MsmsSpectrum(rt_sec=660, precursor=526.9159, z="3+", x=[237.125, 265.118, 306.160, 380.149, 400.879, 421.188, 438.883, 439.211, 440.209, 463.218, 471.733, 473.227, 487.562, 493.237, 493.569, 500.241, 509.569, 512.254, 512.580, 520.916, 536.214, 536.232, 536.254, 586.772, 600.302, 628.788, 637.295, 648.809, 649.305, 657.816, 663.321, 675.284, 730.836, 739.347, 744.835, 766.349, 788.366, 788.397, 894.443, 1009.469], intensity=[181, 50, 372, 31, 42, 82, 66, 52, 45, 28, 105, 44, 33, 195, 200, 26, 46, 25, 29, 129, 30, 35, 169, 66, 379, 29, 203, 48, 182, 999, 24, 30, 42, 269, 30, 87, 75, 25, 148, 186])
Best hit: TYDKEHIRDDMR
Chance of being right: 0.99
Close rivals: -
PTMs: none | Molecular formula: C65H103N21O23S | Precursor error: +0.1 ppm | Explained intensity: 77% | Bonds covered: 8 of 11 | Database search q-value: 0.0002 | Residues whose order the peaks leave open: H6-R8, M11-R12
Marked peaks:
- 237.125: a2
- 265.118: b2
- 306.160: y2
- 380.149: b3
- 421.188: y3
- 438.883: y10+++
- 463.218: y7-NH3++
- 471.733: y7++
- 493.237: y11+++
- 493.569: y11+++ iso1
- 520.916: precursor-H2O+++
- 536.214: y4
- 536.232: YDKE internal
- 536.254: y8++
- 600.302: y9++
- 628.788: b10-NH3++
- 648.809: y10-H2O++
- 649.305: y10-NH3++
- 657.816: y10++
- 675.284: y5-NH3
- 730.836: y11-NH3++
- 739.347: y11++
- 788.366: y6-NH3

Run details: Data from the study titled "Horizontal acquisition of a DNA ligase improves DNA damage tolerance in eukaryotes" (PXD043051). organism=Adineta vaga. Sample conditions: material: whole animal soluble protein extract. Protein digestion was performed with trypsin. These spectra were measured on timsTOF Pro.